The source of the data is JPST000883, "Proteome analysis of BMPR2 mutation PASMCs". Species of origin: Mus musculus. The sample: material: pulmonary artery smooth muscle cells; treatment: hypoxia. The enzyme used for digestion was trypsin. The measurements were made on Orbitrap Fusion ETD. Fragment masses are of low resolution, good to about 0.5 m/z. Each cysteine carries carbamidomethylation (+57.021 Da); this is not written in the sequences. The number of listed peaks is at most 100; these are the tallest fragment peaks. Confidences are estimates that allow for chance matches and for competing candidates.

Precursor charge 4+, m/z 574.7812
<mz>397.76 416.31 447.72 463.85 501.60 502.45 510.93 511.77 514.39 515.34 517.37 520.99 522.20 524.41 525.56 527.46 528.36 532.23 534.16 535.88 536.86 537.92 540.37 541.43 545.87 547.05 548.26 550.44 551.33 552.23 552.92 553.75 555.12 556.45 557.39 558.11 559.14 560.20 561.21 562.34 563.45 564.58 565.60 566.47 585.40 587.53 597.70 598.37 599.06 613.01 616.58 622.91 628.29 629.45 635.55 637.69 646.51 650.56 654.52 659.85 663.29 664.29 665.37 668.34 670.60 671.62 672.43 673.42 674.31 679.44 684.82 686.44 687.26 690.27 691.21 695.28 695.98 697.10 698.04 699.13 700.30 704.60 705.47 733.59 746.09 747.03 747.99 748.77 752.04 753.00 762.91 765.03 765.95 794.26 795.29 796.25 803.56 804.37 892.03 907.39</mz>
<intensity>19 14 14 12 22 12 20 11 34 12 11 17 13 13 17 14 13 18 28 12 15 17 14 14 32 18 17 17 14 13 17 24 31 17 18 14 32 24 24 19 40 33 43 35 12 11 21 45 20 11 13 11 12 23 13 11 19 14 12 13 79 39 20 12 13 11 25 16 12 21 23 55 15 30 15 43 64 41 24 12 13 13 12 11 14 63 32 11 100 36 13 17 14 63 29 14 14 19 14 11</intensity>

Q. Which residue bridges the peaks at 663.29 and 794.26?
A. The match is methionine (M): gap 130.97, residue mass 131.04.

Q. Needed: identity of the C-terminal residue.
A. Lysine, i.e. K.

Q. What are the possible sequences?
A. LLEDRVAEFTTNLMEEEEK, firm

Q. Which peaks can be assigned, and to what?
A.
y4: 534.16
y5: 663.29
y6: 794.26
y7: 907.39
b12(2+): 695.28
b13(2+): 752.04
y5 isotope: 664.29
y6 isotope: 795.29